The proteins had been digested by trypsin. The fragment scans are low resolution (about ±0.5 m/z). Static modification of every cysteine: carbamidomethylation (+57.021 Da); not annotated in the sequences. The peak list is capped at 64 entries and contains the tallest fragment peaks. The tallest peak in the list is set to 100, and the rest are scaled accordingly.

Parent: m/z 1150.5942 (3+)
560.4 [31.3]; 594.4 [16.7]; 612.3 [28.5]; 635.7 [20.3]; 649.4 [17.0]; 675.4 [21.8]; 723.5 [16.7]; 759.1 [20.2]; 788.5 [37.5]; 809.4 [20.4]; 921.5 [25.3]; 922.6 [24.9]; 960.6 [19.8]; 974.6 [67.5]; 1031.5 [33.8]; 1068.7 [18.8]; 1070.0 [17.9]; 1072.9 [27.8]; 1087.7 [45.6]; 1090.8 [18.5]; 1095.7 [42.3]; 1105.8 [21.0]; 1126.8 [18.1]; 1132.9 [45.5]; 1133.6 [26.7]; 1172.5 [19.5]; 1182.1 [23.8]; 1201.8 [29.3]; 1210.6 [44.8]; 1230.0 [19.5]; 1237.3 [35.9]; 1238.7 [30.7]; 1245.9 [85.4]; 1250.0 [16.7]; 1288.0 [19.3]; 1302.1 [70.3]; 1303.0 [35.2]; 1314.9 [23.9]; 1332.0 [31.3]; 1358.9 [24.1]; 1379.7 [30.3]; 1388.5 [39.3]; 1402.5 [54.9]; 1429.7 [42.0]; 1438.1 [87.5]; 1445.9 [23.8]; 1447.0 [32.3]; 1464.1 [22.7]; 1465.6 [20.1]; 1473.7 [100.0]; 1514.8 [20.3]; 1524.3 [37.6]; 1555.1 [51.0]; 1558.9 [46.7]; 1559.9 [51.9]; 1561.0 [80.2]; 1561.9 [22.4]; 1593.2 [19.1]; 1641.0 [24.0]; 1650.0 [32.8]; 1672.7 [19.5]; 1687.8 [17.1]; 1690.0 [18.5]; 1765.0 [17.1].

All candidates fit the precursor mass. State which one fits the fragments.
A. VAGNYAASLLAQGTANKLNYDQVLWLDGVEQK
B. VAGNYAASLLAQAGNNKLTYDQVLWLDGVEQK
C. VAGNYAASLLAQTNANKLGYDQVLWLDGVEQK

Option C, VAGNYAASLLAQTNANKLGYDQVLWLDGVEQK.

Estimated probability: 0.99
Annotated peaks:
| m/z | ion |
|---|---|
| 560.4 | y5+ |
| 675.4 | y6+ |
| 723.5 | b15++ |
| 788.5 | y7+ |
| 960.6 | b10+ |
| 974.6 | y8+ |
| 1031.5 | b11+ |
| 1068.7 | b21++ |
| 1087.7 | y9+ |
| 1095.7 | y19++ |
| 1132.9 | b22++ |
| 1182.1 | b23++ |
| 1210.6 | y21++ |
| 1238.7 | b24++ |
| 1245.9 | y22++ |
| 1302.1 | y23++ |
| 1314.9 | y11+ |
| 1332.0 | b25++ |
| 1358.9 | y24++ |
| 1388.5 | b26++ |
| 1402.5 | y25++ |
| 1429.7 | y12+ |
| 1438.1 | y26++ |
| 1445.9 | b27++ or b15+ |
| 1473.7 | y27++ |
| 1514.8 | b29-H2O++ |
| 1555.1 | y28++ |
| 1559.9 | b16+ |
| 1650.0 | y14+ |
| 1687.8 | b17+ |